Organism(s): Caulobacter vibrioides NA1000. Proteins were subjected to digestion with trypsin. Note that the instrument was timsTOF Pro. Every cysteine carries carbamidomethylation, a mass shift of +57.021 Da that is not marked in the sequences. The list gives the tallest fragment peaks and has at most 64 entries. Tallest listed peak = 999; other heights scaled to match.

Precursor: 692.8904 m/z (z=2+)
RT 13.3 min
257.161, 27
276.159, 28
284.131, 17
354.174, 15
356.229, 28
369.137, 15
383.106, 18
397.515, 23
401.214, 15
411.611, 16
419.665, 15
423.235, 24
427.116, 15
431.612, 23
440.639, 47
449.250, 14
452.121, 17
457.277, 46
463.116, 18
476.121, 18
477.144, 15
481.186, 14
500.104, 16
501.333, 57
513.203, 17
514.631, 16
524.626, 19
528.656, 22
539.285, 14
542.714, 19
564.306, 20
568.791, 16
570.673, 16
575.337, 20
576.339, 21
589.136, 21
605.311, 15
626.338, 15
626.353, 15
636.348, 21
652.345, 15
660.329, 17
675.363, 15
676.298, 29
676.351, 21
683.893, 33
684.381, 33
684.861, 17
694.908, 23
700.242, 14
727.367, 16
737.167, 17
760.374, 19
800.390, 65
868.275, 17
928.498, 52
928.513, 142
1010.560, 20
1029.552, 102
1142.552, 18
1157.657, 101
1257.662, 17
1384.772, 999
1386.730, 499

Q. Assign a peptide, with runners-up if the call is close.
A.
  VQKTPAGQSLVEK (99%)

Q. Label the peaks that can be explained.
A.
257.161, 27 n/a
276.159, 28 y2
284.131, 17 n/a
354.174, 15 n/a
356.229, 28 b3
369.137, 15 n/a
383.106, 18 n/a
397.515, 23 n/a
401.214, 15 n/a
411.611, 16 n/a
419.665, 15 n/a
423.235, 24 n/a
427.116, 15 n/a
431.612, 23 n/a
440.639, 47 n/a
449.250, 14 b9++
452.121, 17 n/a
457.277, 46 b4
463.116, 18 n/a
476.121, 18 n/a
477.144, 15 n/a
481.186, 14 n/a
500.104, 16 n/a
501.333, 57 n/a
513.203, 17 n/a
514.631, 16 n/a
524.626, 19 n/a
528.656, 22 n/a
539.285, 14 n/a
542.714, 19 n/a
564.306, 20 n/a
568.791, 16 n/a
570.673, 16 n/a
575.337, 20 y5
576.339, 21 n/a
589.136, 21 n/a
605.311, 15 n/a
626.338, 15 n/a
626.353, 15 n/a
636.348, 21 n/a
652.345, 15 n/a
660.329, 17 n/a
675.363, 15 n/a
676.298, 29 n/a
676.351, 21 n/a
683.893, 33 parent-H2O++
684.381, 33 parent-NH3++
684.861, 17 n/a
694.908, 23 n/a
700.242, 14 n/a
727.367, 16 n/a
737.167, 17 n/a
760.374, 19 n/a
800.390, 65 n/a
868.275, 17 n/a
928.498, 52 n/a
928.513, 142 y9
1010.560, 20 b10
1029.552, 102 y10
1142.552, 18 n/a
1157.657, 101 y11
1257.662, 17 n/a
1384.772, 999 parent
1386.730, 499 n/a

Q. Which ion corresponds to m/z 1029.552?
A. The signal at m/z 1029.552 corresponds to y10, namely the last 10 residues (TPAGQSLVEK), charge 1+.

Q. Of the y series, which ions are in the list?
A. y2, y5, y9, y10 and y11.

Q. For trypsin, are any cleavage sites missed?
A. 1, C-terminal to K3.